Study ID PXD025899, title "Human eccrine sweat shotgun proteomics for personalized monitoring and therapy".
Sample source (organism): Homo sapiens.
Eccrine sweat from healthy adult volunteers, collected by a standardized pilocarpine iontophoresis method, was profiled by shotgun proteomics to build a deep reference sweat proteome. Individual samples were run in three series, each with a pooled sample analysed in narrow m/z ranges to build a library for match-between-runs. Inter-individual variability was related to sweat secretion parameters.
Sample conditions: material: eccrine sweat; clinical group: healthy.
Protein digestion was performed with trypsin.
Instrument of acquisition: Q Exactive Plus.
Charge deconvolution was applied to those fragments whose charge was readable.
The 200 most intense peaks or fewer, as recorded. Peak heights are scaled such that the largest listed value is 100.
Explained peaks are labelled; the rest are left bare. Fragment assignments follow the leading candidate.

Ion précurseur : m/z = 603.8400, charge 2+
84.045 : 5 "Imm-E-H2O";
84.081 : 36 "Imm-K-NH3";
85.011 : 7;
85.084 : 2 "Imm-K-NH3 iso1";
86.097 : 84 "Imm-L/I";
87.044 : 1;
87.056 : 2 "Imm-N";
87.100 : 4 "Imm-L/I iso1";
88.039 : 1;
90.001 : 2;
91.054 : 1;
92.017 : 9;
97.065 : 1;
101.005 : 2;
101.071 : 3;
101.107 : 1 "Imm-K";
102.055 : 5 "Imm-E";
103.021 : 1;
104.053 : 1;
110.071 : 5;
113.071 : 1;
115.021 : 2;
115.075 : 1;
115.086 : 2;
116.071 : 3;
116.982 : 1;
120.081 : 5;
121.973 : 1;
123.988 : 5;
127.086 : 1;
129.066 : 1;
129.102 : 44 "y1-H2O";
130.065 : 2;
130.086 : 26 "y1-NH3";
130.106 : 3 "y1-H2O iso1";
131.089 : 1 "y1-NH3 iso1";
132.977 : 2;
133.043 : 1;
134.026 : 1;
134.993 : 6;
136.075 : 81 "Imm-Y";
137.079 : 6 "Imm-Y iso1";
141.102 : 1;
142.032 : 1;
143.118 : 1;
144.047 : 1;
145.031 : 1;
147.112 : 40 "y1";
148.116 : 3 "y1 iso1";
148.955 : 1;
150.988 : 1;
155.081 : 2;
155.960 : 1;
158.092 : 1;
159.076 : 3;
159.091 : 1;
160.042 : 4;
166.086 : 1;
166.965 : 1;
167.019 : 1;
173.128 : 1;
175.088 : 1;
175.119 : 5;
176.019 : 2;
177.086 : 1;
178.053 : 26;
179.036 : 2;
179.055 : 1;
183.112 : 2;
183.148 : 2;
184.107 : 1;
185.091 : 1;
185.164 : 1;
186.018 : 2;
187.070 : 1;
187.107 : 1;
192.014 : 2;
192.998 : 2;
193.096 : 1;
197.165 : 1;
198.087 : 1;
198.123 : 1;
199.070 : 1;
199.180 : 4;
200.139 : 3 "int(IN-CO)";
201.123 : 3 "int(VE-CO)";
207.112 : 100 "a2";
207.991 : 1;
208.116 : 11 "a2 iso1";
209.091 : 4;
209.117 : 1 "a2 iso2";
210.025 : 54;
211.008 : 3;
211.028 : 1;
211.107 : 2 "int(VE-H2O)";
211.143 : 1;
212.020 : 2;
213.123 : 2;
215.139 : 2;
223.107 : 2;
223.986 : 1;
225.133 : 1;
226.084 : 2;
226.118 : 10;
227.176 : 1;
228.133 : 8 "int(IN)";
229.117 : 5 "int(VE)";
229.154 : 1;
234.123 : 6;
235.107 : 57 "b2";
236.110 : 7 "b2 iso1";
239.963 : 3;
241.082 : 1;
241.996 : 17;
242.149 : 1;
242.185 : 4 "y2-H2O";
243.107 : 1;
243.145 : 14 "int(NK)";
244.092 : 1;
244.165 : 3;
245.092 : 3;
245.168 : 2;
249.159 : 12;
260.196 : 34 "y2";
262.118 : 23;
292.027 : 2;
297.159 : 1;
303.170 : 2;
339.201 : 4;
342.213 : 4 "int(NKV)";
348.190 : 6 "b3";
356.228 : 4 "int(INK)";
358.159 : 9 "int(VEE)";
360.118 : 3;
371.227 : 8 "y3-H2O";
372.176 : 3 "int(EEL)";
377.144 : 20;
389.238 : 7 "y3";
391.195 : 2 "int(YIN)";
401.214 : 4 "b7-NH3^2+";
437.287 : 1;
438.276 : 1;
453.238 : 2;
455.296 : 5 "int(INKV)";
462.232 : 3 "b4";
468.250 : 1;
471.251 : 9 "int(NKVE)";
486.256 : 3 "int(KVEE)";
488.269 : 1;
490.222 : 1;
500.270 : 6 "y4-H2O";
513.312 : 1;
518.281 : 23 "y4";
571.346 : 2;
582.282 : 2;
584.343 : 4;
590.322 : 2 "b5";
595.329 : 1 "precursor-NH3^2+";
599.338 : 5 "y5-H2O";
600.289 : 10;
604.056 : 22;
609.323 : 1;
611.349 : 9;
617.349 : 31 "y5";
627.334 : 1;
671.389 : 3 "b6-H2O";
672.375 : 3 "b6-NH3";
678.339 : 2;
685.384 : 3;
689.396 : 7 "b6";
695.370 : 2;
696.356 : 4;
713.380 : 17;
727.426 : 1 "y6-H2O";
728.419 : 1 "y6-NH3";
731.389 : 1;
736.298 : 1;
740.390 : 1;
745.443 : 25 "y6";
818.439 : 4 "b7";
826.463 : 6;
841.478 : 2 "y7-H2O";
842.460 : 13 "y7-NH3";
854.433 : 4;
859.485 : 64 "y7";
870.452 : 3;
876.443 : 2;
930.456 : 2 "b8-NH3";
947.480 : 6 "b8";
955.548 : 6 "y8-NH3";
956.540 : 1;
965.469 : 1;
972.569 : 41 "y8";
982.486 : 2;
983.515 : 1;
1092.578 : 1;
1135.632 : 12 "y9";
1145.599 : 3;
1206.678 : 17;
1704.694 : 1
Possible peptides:
1. AYINKVEELK	secure, 99%
PTMs: none; Formula: C55H91N13O17; Calculated monoisotopic mass: 1205.6656 Da; Share of listed intensity explained: 65%; Bond coverage: 9 of 9; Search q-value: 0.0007; From protein: Acyl-CoA-binding protein (DBI, P07108); Neutral mass: 1205.665 Da